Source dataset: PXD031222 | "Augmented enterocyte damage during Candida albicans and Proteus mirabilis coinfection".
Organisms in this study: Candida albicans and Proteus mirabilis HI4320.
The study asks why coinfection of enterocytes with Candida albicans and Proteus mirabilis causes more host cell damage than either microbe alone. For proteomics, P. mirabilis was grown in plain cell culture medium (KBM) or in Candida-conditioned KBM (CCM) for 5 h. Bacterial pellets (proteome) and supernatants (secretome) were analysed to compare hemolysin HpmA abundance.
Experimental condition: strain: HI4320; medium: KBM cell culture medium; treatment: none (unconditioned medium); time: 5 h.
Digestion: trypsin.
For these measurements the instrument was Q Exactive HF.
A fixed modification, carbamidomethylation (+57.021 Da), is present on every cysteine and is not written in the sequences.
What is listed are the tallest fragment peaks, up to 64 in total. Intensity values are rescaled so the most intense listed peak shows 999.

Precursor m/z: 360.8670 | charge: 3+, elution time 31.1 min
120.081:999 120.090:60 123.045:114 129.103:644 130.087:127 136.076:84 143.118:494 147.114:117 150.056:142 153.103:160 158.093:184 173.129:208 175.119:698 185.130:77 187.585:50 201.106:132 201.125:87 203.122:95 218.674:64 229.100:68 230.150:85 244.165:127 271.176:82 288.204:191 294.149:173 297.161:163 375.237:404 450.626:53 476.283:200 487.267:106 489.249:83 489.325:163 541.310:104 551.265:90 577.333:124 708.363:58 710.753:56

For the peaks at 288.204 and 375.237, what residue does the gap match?
Observed 87.033, residue mass 87.032, matched to serine (S).

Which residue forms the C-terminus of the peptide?
R = arginine.

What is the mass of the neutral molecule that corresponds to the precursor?
Take the m/z, subtract 1.00728, multiply what remains by 3, and you get 1079.579 Da.

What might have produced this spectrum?
FKPMTTSLR
Confidence: 98%

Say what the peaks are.
120.081 is imm F; 175.119 is y1; 375.237 is y3; 173.129 is int. SL-CO; 476.283 is y4; 288.204 is y2; 158.093 is y1-NH3; 201.106 is int. PM-CO; 577.333 is y5; 201.125 is int. SL; 271.176 is y2-NH3; 229.100 is int. PM

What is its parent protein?
Glycosyl transferase (PMI3161, B4F0X3, Proteus mirabilis), residues 174 to 182.